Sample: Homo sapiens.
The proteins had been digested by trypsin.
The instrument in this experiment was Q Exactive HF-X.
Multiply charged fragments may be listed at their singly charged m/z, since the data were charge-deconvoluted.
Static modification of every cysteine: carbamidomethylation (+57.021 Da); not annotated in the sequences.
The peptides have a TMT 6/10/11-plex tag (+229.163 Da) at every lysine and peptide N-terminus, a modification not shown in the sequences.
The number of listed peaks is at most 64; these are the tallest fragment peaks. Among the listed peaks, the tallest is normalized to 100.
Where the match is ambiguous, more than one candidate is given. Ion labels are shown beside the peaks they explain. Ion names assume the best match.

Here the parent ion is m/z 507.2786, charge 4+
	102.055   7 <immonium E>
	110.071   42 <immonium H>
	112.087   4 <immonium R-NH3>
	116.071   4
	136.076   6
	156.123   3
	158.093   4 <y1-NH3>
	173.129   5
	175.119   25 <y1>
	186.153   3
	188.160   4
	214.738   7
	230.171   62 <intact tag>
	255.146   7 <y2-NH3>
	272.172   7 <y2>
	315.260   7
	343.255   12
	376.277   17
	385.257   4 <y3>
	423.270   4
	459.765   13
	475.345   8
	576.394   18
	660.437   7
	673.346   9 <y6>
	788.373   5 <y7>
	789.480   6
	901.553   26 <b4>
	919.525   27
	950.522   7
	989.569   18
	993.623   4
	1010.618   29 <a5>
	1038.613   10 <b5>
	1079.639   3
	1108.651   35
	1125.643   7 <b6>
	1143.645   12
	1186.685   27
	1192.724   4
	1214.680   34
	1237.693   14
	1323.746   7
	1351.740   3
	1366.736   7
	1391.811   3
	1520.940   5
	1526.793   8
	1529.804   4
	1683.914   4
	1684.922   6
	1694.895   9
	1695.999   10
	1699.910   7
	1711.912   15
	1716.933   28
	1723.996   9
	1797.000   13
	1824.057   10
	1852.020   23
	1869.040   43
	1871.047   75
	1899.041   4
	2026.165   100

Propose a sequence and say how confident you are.
QKEGHSLDGACIPR
How sure: very strong, 99%
Could also be: none

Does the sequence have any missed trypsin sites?
Cleavage did not occur after K2; the total is 1.

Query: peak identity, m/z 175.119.
That peak, m/z 175.119, is y1: the last residue (R), charge 1+.

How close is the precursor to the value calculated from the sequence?
The m/z calculates to 507.2781, so the error is +1.1 ppm.

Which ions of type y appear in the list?
y1, y2, y3, y6 and y7.